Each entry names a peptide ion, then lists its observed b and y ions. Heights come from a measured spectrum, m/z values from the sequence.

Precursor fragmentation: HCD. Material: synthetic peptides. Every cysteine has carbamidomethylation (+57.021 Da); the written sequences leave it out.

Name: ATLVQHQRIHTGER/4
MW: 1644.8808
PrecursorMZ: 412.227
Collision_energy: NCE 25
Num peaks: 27
173.092 112 b2
175.119 32 y1
231.619 6 y4^2+
286.176 4 b3
300.148 7 y5^2+
304.162 3 y2
356.690 3 y6^2+
361.183 22 y3
378.536 43 y9^3+
395.560 3 b10^3+
421.222 68 y10^3+
434.741 29 y7^2+
448.249 34 b12^3+
454.245 426 y11^3+
462.231 37 y4
491.264 3 b13^3+
491.939 999 y12^3+
498.770 90 y8^2+
525.622 439 y13^3+
567.300 240 y9^2+
592.836 4 b10^2+
599.290 20 y5
631.329 312 y10^2+
671.871 5 b12^2+
680.863 156 y11^2+
712.374 8 y6
737.405 7 y12^2+

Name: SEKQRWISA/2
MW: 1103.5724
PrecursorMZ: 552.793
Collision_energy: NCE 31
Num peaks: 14
177.087 619 y2
217.082 478 b2
315.172 81 b5^2+
408.212 419 b6^2+
444.756 922 y7^2+
464.754 685 b7^2+
508.270 248 b8^2+
509.277 119 y8^2+
629.337 164 b5
632.352 321 y5
760.410 999 y6
815.416 351 b6
888.505 827 y7
928.500 501 b7

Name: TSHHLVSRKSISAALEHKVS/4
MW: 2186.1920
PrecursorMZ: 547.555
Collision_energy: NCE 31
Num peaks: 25
106.050 999 y1
189.087 180 b2
205.118 179 y2
235.640 207 y4^2+
238.138 190 y6^3+
300.161 239 y5^2+
326.146 470 b3
333.213 390 y3
356.703 335 y6^2+
392.222 122 y7^2+
463.205 242 b4
468.928 145 b13^3+
470.272 790 y4
492.607 174 b14^3+
567.312 205 b10^2+
575.672 125 y16^3+
621.358 268 y17^3+
661.701 443 b18^3+
667.370 330 b12^2+
694.724 174 b19^3+
702.889 342 b13^2+
712.399 354 y6
738.408 865 b14^2+
783.436 168 y7
794.950 167 b15^2+

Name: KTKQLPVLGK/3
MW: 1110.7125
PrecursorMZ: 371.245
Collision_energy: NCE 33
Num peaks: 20
147.113 252 y1
159.113 5 y3^2+
179.626 17 b3^2+
204.134 763 y2
230.150 171 b2
243.655 15 b4^2+
257.173 268 y5^2+
300.197 19 b5^2+
317.218 999 y3
348.724 30 b6^2+
358.245 86 b3
416.287 323 y4
441.792 16 y8^2+
486.303 84 b4
492.316 6 y9^2+
513.340 653 y5
599.388 69 b5
626.424 51 y6
754.482 21 y7
795.509 15 b7

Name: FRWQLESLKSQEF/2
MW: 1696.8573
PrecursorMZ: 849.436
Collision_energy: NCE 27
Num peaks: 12
166.086 244 y1
638.314 378 y5
702.375 459 b11^2+
731.399 179 b5
766.896 999 b12^2+
775.902 190 y12^2+
838.430 213 y7
860.441 443 b6
947.473 210 b7
1060.557 571 b8
1188.652 697 b9
1275.684 160 b10

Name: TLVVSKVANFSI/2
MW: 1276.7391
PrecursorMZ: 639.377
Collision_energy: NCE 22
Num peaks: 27
132.102 64 y1
215.139 999 b2
219.134 360 y2
314.207 613 b3
366.202 111 y3
413.276 168 b4
456.779 26 b9^2+
480.245 106 y4
482.777 10 y9^2+
500.308 51 b5
530.313 135 b10^2+
532.311 127 y10^2+
551.282 37 y5
573.830 144 b11^2+
588.853 7 y11^2+
628.403 26 b6
650.351 31 y6
727.471 59 b7
778.446 72 y7
798.508 142 b8
865.478 311 y8
912.551 103 b9
964.546 441 y9
1059.620 117 b10
1063.615 420 y10
1146.652 33 b11
1176.699 2 y11

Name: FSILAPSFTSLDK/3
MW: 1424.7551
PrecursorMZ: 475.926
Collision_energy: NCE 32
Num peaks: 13
147.113 838 y1
235.108 999 b2
262.140 445 y2
348.192 337 b3
375.224 223 y3
447.732 278 y8^2+
461.276 163 b4
462.256 301 y4
532.313 139 b5
563.304 244 y5
710.372 163 y6
797.404 314 y7
894.457 94 y8

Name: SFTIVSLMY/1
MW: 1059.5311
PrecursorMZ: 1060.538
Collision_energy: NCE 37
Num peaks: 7
182.081 29 y1
235.108 697 b2
313.122 88 y2
336.155 999 b3
449.239 117 b4
548.308 24 b5
635.340 13 b6